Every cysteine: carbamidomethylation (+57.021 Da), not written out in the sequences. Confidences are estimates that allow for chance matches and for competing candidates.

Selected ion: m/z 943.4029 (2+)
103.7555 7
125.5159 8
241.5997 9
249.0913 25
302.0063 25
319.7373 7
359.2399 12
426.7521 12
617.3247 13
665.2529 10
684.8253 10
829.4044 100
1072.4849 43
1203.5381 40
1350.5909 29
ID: M[Oxidation]TGTEFMQDPDEEALR
Confidence: good, 90%
Competing matches: none
Mods: oxidation on M1 | Formula: C77H120N20O31S2 | Error: +2.3 ppm | Share of listed intensity explained: 77% | Bond coverage: 7 of 15 | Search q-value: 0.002 | Protein: LIM domain-binding protein 3 (LDB3, O75112) | Position in protein: 281-296 | Protein's organism: Homo sapiens | Precursor neutral mass: 1884.791 Da
Assigned peaks: 249.0913 is b2, 359.2399 is y3, 617.3247 is y5, 665.2529 is b6-H2O, 829.4044 is y7, 1072.4849 is y9, 1203.5381 is y10, 1350.5909 is y11

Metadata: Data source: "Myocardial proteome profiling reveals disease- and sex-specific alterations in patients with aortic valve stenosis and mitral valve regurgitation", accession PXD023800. Organism of origin: Homo sapiens. Experimental condition: run type: pooled QC; method: Q Exactive HF-X, label-free data-dependent acquisition, unfractionated. Proteins were subjected to digestion with trypsin. Which fragmentation method? HCD.